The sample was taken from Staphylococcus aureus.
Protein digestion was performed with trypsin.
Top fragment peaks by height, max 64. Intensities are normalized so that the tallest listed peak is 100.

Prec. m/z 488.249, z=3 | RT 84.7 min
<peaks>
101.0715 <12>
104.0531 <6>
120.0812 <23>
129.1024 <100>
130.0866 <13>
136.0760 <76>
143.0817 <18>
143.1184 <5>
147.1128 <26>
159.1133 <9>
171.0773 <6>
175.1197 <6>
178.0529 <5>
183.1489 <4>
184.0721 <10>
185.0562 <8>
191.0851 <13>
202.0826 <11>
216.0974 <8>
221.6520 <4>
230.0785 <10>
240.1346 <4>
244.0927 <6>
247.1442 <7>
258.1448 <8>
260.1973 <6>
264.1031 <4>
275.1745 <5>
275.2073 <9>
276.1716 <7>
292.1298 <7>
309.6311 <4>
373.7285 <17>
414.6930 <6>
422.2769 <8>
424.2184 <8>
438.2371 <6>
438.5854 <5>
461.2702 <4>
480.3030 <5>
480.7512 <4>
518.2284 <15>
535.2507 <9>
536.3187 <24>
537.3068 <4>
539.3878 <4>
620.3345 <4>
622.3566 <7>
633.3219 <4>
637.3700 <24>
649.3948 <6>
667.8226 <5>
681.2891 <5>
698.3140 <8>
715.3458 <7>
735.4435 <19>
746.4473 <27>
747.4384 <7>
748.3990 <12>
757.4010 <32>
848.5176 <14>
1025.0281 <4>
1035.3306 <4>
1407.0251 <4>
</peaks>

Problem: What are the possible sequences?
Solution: KYDQYQTNFKK
Reliability: secure

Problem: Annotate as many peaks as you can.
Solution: 147.1128: y(1) +K | 275.2073: y(2) +K | 422.2769: y(3) +F | 536.3187: y(4) +N | 637.3700: y(5) +T | 667.8226: y(10)++ | 535.2507: b(4) | 698.3140: b(5) +Y | 129.1024: y(1)-H2O | 130.0866: y(1)-NH3 | 620.3345: y(5)-NH3 | 748.3990: y(6)-NH3 | 518.2284: b(4)-NH3 | 681.2891: b(5)-NH3 | 101.0715: immonium Q | 120.0812: immonium F | 136.0760: immonium Y